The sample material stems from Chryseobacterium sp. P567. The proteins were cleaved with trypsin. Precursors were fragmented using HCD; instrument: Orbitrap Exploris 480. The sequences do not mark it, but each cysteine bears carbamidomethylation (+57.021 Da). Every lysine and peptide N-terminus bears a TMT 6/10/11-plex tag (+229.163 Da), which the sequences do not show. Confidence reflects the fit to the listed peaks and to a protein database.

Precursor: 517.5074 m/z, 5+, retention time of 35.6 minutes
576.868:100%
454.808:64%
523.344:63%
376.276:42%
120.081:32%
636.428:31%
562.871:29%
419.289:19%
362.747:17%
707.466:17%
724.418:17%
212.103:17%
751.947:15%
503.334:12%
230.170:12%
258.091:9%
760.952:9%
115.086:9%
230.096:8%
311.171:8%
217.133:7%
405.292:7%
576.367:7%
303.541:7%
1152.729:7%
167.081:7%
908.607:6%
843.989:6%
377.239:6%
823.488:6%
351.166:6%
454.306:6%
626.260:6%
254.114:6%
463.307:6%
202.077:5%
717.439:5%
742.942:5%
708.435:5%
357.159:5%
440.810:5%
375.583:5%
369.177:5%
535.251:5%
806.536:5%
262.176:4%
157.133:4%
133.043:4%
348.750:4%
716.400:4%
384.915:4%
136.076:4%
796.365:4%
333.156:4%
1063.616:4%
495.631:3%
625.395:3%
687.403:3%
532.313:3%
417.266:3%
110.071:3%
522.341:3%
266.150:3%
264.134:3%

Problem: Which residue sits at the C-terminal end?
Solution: K, lysine.

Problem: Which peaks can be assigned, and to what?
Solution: 576.87 [b(6)^2], 454.81 [b(4)^2], 523.34 [y(2)], 376.28 [y(1)], 120.08 [Imm-F], 636.43 [y(3)], 419.29 [b(3)^2], 362.75 [b(2)^2], 707.47 [y(4)], 751.95 [b(10)-H2O^2], 503.33 [b(5)^2], 230.17 [intact tag], 258.09 [PC internal], 760.95 [b(10)^2], 230.10 [PC-CO internal], 303.54 [b(4)^3], 1152.73 [b(6)], 908.61 [b(4)], 626.26 [PPSSPC internal], 717.44 [b(9)^2], 708.44 [b(9)-H2O^2], 357.16 [PCV internal], 369.18 [PPSS internal], 806.54 [y(5)], 262.18 [y(2)^2], 133.04 [Imm-C(cam)], 716.40 [y(11)^2], 384.92 [b(6)^3], 1063.62 [y(7)], 625.40 [b(7)^2], 532.31 [y(7)^2], 417.27 [b(7)^3], 110.07 [Imm-H]

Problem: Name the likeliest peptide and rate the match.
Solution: KHLAPFPPSSPCVALFK 0.99

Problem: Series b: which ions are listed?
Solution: b2, b3, b4, b5, b6, b7, b9 and b10.

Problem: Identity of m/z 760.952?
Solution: That peak, m/z 760.952, is b(10)^2: the first 10 residues (KHLAPFPPSS), charge 2+.